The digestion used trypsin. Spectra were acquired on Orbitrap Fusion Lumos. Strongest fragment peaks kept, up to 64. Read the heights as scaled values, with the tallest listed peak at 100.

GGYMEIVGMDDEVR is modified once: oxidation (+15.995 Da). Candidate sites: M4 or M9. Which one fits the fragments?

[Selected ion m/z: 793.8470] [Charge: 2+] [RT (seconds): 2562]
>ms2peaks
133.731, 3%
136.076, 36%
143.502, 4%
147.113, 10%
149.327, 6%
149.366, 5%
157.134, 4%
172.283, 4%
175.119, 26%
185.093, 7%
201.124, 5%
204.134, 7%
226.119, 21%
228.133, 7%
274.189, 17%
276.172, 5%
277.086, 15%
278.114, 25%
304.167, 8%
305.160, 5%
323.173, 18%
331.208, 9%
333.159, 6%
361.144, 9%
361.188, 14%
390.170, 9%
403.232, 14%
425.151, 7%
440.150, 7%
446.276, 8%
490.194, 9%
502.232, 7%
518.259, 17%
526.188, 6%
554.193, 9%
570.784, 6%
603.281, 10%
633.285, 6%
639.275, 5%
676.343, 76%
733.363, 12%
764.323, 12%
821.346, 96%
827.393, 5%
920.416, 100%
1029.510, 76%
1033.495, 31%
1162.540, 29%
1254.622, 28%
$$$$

The position is M4, as in GGYM[+15.9949]EIVGMDDEVR. Putting the modification on M4 matches y(7) at 821.346, y(8) at 920.416 and y(9) at 1033.495; putting it on M9 does not.

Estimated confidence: firm, 99%
Peak annotations:
136.076 → imm Y
175.119 → y(1)
274.189 → y(2)
277.086 → internal-M[+15.9949]E
278.114 → b(3)
390.170 → internal-M[+15.9949]EI
403.232 → y(3)
425.151 → b(4)
440.150 → internal-YM[+15.9949]E
490.194 → b(5)-CH4SO
518.259 → y(4)
554.193 → b(5)
603.281 → b(6)-CH4SO
633.285 → y(5)
764.323 → y(6)
821.346 → y(7)
920.416 → y(8)
1033.495 → y(9)
1162.540 → y(10)